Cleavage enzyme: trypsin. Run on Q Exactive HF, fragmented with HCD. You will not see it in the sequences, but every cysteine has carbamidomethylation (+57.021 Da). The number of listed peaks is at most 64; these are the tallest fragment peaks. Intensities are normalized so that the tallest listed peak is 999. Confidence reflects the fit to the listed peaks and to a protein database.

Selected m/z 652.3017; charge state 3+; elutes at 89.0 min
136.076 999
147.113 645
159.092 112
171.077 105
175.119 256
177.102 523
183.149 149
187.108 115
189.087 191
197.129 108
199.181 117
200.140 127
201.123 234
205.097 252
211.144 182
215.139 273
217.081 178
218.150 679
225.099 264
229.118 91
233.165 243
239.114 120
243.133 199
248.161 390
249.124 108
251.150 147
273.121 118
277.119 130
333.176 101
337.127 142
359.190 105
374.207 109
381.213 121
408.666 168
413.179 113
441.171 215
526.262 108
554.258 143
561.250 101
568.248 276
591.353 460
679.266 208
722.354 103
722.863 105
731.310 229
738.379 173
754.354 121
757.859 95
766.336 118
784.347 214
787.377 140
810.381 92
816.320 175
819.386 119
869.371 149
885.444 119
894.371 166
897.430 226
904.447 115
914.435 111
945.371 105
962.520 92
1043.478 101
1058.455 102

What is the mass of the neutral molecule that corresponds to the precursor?
1953.883 Da, from (m/z − 1.00728) × 3.

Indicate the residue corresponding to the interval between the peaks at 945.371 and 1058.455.
The two peaks differ by 113.084; this matches leucine or isoleucine (L/I), residue mass 113.084.

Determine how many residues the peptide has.
17 amino acid residues.

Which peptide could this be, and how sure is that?
SESHLTEIIEHACDDAK (prob. 99%)

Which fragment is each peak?
  218.150 y2
  147.113 y1
  201.123 y2-NH3
  897.430 b8
  441.171 b4
  784.347 b7
  679.266 y6
  189.087 a2
  217.081 b2
  816.320 y7
  408.666 y7++
  869.371 b15++
  554.258 b5
  200.140 y2-H2O
  754.354 b13++
  766.336 b7-H2O
  413.179 a4
  526.262 a5
  945.371 y8
  1058.455 y9
  333.176 y3
  757.859 y13++